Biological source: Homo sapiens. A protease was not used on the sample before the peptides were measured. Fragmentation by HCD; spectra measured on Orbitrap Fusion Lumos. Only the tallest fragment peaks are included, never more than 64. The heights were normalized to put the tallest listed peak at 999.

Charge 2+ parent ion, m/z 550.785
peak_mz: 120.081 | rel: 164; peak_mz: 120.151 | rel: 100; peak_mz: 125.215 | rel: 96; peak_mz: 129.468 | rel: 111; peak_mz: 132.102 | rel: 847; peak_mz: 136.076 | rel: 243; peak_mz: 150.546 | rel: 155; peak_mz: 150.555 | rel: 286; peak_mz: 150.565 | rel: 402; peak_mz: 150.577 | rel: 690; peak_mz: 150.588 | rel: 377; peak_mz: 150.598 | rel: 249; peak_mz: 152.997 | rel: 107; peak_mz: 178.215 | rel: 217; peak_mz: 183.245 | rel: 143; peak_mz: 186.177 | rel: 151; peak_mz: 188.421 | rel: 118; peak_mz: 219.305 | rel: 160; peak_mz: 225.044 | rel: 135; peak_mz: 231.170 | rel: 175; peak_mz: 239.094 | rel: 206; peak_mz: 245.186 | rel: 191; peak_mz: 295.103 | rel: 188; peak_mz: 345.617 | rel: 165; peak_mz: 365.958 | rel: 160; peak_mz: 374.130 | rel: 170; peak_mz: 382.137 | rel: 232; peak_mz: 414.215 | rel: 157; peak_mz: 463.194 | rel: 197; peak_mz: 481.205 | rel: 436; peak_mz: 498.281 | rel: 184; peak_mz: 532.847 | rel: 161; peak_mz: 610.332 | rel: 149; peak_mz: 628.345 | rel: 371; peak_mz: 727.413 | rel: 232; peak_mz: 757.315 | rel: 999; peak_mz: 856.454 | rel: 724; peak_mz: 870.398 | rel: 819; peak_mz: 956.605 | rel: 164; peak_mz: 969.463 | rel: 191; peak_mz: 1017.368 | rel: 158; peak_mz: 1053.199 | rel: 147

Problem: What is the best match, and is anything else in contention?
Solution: DEHVFELVL (confidence 0.99)

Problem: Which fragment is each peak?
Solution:
120.081	immonium F
132.102	y1+
231.170	y2+
382.137	b3+
463.194	b4-H2O+
481.205	b4+
757.315	b6+
870.398	b7+
969.463	b8+
Likely interfering peptide: YHITLVELL/2 at m/z 550.82, with y2+ 245.186, b3+ 414.215, b5+ 628.345, b6+ 727.413, b7+ 856.454